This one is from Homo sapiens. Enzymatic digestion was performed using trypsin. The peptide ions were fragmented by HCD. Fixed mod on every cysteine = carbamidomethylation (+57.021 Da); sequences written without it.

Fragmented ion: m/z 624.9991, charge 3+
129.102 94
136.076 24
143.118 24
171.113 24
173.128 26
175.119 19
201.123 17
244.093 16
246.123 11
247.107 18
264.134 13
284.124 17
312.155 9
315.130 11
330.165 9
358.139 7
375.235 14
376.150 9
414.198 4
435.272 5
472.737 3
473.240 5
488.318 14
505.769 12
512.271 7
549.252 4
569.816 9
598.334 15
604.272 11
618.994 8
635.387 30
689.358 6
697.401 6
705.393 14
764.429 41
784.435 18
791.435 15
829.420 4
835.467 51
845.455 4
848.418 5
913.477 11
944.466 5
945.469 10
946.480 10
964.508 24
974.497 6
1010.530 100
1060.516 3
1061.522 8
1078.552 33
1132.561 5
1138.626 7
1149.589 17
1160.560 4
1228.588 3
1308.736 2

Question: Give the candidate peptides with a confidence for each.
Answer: QYTATGLKPESVYLFR - 99%

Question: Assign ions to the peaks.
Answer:
- y1, 175.119
- y3, 435.272
- y4, 598.334
- y5, 697.401
- y6, 784.435
- y7, 913.477
- y8, 1010.530
- y8++, 505.769
- y9, 1138.626
- y9++, 569.816
- y11, 1308.736
- y12++, 705.393
- y14++, 791.435
- b3-NH3, 376.150
- b6-H2O, 604.272
- b8-H2O, 845.455
- a2, 264.134
- precursor-H2O+++, 618.994
- imm Y, 136.076

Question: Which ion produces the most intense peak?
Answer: What appears at m/z 1010.530 is y8, namely the last 8 residues (PESVYLFR), charge 1+.

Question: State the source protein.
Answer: Protein sidekick-2 (SDK2, Q58EX2), residues 1359 to 1374.